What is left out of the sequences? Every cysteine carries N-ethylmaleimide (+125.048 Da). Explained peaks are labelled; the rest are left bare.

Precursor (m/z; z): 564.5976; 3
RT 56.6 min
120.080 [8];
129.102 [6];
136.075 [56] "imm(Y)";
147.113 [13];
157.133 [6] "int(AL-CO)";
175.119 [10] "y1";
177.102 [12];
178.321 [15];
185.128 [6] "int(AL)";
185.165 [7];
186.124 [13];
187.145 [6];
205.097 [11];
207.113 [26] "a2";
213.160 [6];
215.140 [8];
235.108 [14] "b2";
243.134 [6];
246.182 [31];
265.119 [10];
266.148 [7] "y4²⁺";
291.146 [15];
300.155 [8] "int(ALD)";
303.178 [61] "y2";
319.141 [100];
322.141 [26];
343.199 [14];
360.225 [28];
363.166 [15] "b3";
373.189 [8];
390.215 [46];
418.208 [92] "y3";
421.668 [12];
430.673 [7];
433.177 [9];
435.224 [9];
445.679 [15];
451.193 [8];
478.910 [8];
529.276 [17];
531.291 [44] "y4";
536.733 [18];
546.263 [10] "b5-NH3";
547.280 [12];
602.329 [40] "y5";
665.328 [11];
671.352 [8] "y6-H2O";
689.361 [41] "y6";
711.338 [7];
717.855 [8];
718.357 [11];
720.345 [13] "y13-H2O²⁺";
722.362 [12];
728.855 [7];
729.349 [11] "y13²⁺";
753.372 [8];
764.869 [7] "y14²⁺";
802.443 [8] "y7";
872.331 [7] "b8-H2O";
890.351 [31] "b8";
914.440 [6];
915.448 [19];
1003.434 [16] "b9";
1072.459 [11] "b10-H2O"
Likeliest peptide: YAQLSSSELSALDQR and an aluminium ion in place of three protons (+23.958 Da), position not fixed by the fragments, probability 0.90
Measured neutral mass: 1690.771 Da

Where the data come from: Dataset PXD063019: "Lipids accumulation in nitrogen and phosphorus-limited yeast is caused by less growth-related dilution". The study's record names Yarrowia lipolytica and Rhodotorula toruloides. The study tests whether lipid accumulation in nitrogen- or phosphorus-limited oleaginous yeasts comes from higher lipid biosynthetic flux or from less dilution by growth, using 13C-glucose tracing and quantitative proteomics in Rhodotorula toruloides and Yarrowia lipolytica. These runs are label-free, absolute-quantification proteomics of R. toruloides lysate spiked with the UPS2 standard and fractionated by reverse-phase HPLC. Digested with trypsin. Fragmentation used: HCD.